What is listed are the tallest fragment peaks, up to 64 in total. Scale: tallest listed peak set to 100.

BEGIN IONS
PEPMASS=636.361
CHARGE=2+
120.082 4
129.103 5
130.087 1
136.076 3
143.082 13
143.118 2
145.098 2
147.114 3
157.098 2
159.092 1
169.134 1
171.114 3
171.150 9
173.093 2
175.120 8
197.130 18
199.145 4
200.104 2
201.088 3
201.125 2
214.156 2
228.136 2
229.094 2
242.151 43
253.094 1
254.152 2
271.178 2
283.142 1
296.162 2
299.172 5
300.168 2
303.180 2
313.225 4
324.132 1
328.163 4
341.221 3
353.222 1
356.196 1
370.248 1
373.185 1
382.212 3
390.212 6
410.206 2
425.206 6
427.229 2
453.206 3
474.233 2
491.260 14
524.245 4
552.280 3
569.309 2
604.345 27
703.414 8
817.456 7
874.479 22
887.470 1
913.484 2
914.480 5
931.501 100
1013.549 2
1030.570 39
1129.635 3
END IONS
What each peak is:
* 175.120 = y1+ +R
* 303.180 = y2+ +Q
* 390.212 = y3+ +S
* 491.260 = y4+ +T
* 604.345 = y5+ +L
* 703.414 = y6+ +V
* 817.456 = y7+ +N
* 874.479 = y8+ +G
* 931.501 = y9+ +G
* 1030.570 = y10+ +V
* 1129.635 = y11+ +V
* 143.082 = b2+ +AA
* 242.151 = b3+ +V
* 341.221 = b4+ +V
* 569.309 = b7+ +GGN
* 373.185 = y3-NH3+
* 474.233 = y4-NH3+
* 913.484 = y9-H2O+
* 914.480 = y9-NH3+
* 1013.549 = y10-NH3+
* 552.280 = b7-NH3+
* 214.156 = a3+
* 313.225 = a4+
* 129.103 = int VG-CO
* 143.118 = int AV-CO
* 157.098 = int VG
* 171.114 = int AV
* 171.150 = int VV-CO
* 199.145 = int VV
* 229.094 = int GGN
* 328.163 = int VGGN
Hits:
1. AAVVGGNVLTSQR [99%]
Modifications: none
Chemical formula: C53H94N18O18
Calculated mass: 1270.6993 Da
Explained intensity: 80%
Bond coverage: 11 of 12
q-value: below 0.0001

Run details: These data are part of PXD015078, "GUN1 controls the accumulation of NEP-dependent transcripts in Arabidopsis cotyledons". The sample was sourced from Arabidopsis thaliana. The digesting enzyme was trypsin. Instrument | Q Exactive.